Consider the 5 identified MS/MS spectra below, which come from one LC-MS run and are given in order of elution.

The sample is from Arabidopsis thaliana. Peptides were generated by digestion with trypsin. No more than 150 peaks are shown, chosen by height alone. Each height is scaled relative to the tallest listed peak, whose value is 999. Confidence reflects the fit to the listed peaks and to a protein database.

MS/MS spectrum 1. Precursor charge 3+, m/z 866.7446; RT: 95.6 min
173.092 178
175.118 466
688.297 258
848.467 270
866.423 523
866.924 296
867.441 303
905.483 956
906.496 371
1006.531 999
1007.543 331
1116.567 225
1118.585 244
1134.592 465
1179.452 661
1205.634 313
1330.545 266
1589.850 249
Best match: TSSSHFSTNDDLTAQTGSSLC[Carbamidomethyl]LLR [fairly confident, 90%]
Modifications: carbamidomethylation on C21
Matched intensity: 69%
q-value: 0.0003
Marked peaks: 173.092: int. TA; 175.118: y1; 688.297: b13-H2O++; 848.467: y7; 905.483: y8; 1006.531: y9; 1007.543: y9 13C; 1116.567: y10-H2O; 1134.592: y10; 1179.452: b11; 1205.634: y11

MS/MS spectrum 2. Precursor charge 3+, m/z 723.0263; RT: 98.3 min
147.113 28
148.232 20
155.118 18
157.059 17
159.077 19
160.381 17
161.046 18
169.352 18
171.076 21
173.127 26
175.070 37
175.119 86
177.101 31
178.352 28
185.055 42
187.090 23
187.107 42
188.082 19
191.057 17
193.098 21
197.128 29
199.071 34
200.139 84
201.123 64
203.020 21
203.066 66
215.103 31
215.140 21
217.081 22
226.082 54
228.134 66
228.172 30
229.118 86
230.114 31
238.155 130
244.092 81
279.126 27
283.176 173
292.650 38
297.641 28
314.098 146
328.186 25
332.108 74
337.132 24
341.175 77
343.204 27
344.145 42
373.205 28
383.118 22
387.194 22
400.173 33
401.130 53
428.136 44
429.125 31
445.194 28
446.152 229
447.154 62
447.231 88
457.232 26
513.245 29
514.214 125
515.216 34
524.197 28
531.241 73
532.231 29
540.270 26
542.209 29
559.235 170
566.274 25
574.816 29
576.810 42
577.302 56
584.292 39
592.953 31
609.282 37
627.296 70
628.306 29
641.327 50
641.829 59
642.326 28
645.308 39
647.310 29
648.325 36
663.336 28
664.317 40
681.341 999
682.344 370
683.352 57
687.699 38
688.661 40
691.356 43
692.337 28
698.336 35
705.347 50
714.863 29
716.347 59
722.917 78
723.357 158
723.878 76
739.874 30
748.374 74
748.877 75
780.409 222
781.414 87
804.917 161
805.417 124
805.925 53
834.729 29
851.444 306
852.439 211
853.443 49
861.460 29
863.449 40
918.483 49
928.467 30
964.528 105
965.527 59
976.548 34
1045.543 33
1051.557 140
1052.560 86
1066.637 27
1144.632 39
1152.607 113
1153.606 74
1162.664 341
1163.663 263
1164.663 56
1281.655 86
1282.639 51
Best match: DSENIIDVETSLAVPHGGGTR [confident, 99%]
Modifications: none
Matched intensity: 65%
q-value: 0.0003
Marked peaks: 159.077: int. GT; 173.127: int. SL-CO; 175.070: a2; 175.119: y1; 185.055: b2-H2O; 187.107: int. DV-CO; 197.128: int. VP; 199.071: int. SE-H2O; 200.139: int. NI-CO; 201.123: int. SL; 203.066: b2; 215.103: int. DV; 217.081: int. SE; 226.082: int. EN-H2O; 228.134: int. NI; 229.118: int. ID; 244.092: int. EN; 292.650: y6++; 314.098: b3-H2O; 328.186: int. IDV; 332.108: b3; 341.175: y7++; 344.145: int. DVE; 373.205: int. TSLA; 428.136: b4-H2O; 429.125: b4-NH3; 445.194: int. DVET; 446.152: b4; 447.154: b4 13C; 447.231: y5; 531.241: a5; 542.209: b5-NH3; 559.235: b5; 566.274: y6-H2O; 576.810: y12++; 584.292: y6; 641.327: y13++; 641.829: y13++ 13C; 642.326: y13++ 13C2; 663.336: y7-H2O; 664.317: y7-NH3; 681.341: y7; 682.344: y7 13C; 683.352: y7 13C2; 739.874: y15-NH3++; 748.374: y15++; 748.877: y15++ 13C; 780.409: y8; 781.414: y8 13C; 804.917: y16++; 805.417: y16++ 13C; 805.925: y16++ 13C2; 851.444: y9; 852.439: y9 13C; 853.443: y9 13C2; 861.460: y17++; 918.483: y18++; 964.528: y10; 965.527: y10 13C; 1051.557: y11; 1052.560: y11 13C; 1152.607: y12; 1153.606: y12 13C; 1281.655: y13

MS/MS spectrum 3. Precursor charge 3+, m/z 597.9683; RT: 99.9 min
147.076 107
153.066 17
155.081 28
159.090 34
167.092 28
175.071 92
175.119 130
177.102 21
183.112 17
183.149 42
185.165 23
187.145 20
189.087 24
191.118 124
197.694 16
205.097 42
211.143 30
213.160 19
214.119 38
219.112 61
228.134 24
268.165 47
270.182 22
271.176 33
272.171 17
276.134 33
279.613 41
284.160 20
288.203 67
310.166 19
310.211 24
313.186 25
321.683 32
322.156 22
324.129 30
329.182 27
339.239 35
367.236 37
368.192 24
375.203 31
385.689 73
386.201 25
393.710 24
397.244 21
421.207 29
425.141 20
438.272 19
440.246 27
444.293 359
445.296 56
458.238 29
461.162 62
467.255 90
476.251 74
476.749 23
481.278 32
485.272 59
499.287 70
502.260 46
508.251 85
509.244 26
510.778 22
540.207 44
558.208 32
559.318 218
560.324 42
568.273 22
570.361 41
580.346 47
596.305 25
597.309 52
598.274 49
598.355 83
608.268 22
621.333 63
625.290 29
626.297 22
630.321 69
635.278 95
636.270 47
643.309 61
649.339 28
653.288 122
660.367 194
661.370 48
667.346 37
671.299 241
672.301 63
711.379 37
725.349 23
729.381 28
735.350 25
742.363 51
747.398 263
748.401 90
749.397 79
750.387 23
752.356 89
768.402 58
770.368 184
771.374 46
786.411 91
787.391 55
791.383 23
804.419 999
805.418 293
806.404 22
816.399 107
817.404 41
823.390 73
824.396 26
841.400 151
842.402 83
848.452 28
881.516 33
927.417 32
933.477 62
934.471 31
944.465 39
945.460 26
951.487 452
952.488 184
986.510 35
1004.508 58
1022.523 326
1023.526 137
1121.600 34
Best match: SSGGDGPLVAFGSTDGVIR [confident, 99%]
Modifications: none
Matched intensity: 70%
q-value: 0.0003
Marked peaks: 147.076: a2; 155.081: int. GP; 175.071: b2; 175.119: y1; 177.102: int. FG-CO; 183.149: int. PL-CO; 185.165: int. LV-CO; 189.087: int. ST; 191.118: int. AF-CO; 205.097: int. FG; 211.143: int. PL; 213.160: int. LV; 219.112: int. AF; 268.165: int. GPL; 270.182: int. GVI; 271.176: y2-NH3; 276.134: int. AFG; 288.203: y2; 310.211: int. PLV; 321.683: y6-H2O++; 367.236: int. GPLV; 375.203: int. VAFG; 393.710: y8-H2O++; 444.293: y4; 445.296: y4 13C; 461.162: b6; 476.251: y9++; 476.749: y9++ 13C; 540.207: b7-H2O; 559.318: y5; 560.324: y5 13C; 653.288: b8-H2O; 660.367: y6; 661.370: y6 13C; 671.299: b8; 672.301: b8 13C; 747.398: y7; 748.401: y7 13C; 752.356: b9-H2O; 770.368: b9; 771.374: b9 13C; 786.411: y8-H2O; 787.391: y8-NH3; 804.419: y8; 805.418: y8 13C; 823.390: b10-H2O; 824.396: b10-H2O 13C; 841.400: b10; 842.402: b10 13C; 933.477: y9-H2O; 951.487: y9; 952.488: y9 13C; 1004.508: y10-H2O; 1022.523: y10; 1023.526: y10 13C; 1121.600: y11

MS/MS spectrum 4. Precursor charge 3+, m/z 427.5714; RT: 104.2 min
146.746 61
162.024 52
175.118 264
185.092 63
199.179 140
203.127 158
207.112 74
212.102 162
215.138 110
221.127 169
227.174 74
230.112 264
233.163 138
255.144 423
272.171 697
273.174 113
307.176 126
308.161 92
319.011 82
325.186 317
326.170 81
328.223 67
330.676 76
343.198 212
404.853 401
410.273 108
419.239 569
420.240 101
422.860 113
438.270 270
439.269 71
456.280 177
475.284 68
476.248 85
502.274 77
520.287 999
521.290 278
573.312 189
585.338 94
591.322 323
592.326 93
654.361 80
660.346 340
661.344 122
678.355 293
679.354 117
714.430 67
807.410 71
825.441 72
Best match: QTLLFSATFPR [confident, 99%]
Modifications: none
Matched intensity: 78%
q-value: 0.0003
Marked peaks: 175.118: y1; 199.179: int. LL-CO; 212.102: b2-H2O; 215.138: int. TL; 227.174: int. LL; 230.112: b2; 255.144: y2-NH3; 272.171: y2; 273.174: y2 13C; 325.186: b3-H2O; 326.170: b3-NH3; 328.223: int. TLL; 330.676: y6-H2O++; 343.198: b3; 419.239: y3; 420.240: y3 13C; 438.270: b4-H2O; 439.269: b4-H2O 13C; 456.280: b4; 502.274: y4-H2O; 520.287: y4; 521.290: y4 13C; 573.312: y5-H2O; 585.338: b5-H2O; 591.322: y5; 592.326: y5 13C; 660.346: y6-H2O; 661.344: y6-H2O 13C; 678.355: y6; 679.354: y6 13C; 807.410: y7-H2O

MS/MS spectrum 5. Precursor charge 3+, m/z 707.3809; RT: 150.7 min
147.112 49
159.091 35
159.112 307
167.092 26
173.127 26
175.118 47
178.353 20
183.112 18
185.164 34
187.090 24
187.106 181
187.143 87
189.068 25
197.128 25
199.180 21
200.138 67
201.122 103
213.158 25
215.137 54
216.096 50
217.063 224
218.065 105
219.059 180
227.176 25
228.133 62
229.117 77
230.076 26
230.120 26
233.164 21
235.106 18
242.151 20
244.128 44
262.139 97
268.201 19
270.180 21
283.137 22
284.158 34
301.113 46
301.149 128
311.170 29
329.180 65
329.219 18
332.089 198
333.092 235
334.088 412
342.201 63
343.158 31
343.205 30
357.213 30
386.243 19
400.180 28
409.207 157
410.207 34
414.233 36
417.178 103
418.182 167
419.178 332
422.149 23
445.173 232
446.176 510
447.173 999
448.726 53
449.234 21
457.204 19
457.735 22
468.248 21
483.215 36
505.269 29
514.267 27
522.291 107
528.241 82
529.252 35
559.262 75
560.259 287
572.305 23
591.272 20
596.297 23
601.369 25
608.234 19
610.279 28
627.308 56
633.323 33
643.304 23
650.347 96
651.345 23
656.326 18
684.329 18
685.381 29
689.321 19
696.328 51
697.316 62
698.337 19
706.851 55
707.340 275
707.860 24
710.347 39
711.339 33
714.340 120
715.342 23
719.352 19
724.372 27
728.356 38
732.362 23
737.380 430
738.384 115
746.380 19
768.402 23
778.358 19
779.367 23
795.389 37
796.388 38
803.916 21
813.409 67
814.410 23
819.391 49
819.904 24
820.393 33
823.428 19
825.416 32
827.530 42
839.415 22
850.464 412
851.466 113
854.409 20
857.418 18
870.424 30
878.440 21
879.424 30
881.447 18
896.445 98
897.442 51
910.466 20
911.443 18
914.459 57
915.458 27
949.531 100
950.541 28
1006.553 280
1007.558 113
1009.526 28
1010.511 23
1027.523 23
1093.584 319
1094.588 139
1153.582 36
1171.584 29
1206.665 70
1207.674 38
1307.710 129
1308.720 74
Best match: SVNIDNAVTLSGVISQIFDK [confident, 99%]
Modifications: none
Matched intensity: 41%
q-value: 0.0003
Marked peaks: 147.112: y1; 159.112: a2; 187.106: b2; 244.128: y2-H2O; 262.139: y2; 270.180: int. GVI; 283.137: b3-H2O; 301.113: int. DNA; 301.149: b3; 311.170: int. ISQ-H2O; 329.180: int. ISQ; 343.158: int. NID; 357.213: int. LSGV; 400.180: int. DNAV; 409.207: y3; 410.207: y3 13C; 414.233: b4; 457.204: int. NIDN; 505.269: y4-NH3; 522.291: y4; 633.323: y5-NH3; 643.304: b6; 650.347: y5; 651.345: y5 13C; 696.328: b7-H2O; 697.316: b7-NH3; 714.340: b7; 715.342: b7 13C; 737.380: y6; 738.384: y6 13C; 795.389: b8-H2O; 796.388: b8-NH3; 813.409: b8; 814.410: b8 13C; 850.464: y7; 851.466: y7 13C; 896.445: b9-H2O; 897.442: b9-H2O 13C; 914.459: b9; 915.458: b9 13C; 949.531: y8; 950.541: y8 13C; 1006.553: y9; 1007.558: y9 13C; 1009.526: b10-H2O; 1010.511: b10-NH3; 1093.584: y10; 1094.588: y10 13C; 1153.582: b12-H2O; 1171.584: b12; 1206.665: y11; 1207.674: y11 13C; 1307.710: y12; 1308.720: y12 13C